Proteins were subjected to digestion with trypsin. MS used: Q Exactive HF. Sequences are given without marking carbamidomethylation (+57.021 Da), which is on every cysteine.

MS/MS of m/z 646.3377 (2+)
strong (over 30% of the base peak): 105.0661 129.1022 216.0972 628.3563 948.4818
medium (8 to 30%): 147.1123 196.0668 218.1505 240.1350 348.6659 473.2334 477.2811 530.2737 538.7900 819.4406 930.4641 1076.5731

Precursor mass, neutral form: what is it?
Multiplying (m/z − 1.00728) by 2 gives a neutral mass of 1290.661 Da.

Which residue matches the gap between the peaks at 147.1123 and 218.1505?
Here the gap is 71.0382, a match for alanine (A) with its residue mass of 71.0371.

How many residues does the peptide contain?
11 residues.

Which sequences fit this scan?
  SQKEINDMKAK [firm]

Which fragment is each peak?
{"y1-H2O": 129.1022, "y1": 147.1123, "b2": 216.0972, "y2": 218.1505, "b4": 473.2334, "y4": 477.2811, "y9-NH3++": 530.2737, "y9++": 538.7900, "y7": 819.4406, "y8-H2O": 930.4641, "y8": 948.4818, "y9": 1076.5731}